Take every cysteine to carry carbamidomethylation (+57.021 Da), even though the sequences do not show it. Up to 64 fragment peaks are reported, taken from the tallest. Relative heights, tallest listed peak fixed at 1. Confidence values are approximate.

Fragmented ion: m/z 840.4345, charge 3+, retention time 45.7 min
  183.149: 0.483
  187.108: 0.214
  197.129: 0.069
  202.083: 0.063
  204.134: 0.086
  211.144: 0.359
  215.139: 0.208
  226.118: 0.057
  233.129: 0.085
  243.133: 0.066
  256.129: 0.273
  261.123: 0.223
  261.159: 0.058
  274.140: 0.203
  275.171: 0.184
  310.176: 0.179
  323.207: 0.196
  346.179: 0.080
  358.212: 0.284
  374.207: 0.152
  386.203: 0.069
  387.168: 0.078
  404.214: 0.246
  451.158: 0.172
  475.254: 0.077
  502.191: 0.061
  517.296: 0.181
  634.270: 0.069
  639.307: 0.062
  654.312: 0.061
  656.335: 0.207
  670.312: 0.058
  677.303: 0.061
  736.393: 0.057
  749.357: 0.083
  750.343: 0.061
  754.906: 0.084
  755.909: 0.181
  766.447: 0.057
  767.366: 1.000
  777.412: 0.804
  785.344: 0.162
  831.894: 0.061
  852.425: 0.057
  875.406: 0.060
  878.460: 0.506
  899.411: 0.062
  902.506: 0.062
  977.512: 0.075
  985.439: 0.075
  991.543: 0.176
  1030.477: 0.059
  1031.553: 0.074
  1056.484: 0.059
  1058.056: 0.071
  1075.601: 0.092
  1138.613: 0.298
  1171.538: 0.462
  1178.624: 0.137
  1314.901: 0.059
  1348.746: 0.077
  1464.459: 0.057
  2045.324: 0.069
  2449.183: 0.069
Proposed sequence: SVSMPPKGDSGQPLFLTPYIEAGK (prob. 99%)
Modifications: none; Formula: C114H179N27O35S; Calculated monoisotopic mass: 2518.2778 Da; Precursor error: +1.6 ppm; Intensity explained: 72%; Cleavages seen: 12 of 23; Organism: Homo sapiens; Precursor neutral mass: 2518.282 Da
Assigned peaks: 183.15 int PL-CO, 187.11 b2, 197.13 int LT-H2O, 204.13 y2, 211.14 int PL, 215.14 int LT, 226.12 int QP, 233.13 int PY-CO, 243.13 int IE, 256.13 b3-H2O, 261.12 int PY, 261.16 int LF, 274.14 b3, 275.17 y3, 323.21 int PPK, 358.21 int PLF, 374.21 int PYI, 386.20 y4-H2O, 387.17 b4-H2O, 404.21 y4, 475.25 int LTPY, 517.30 y5, 767.37 b8-NH3, 777.41 y7, 878.46 y8, 991.54 y9, 1058.06 y20 2+, 1138.61 y10, 1171.54 b12, 1348.75 y12

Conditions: Sample origin: Homo sapiens. Experimental condition: strain: MDA-MB-231; material: conditioned medium (secretome); method: SILAC, Q Exactive. Digestion of the proteins employed trypsin. These are HCD spectra.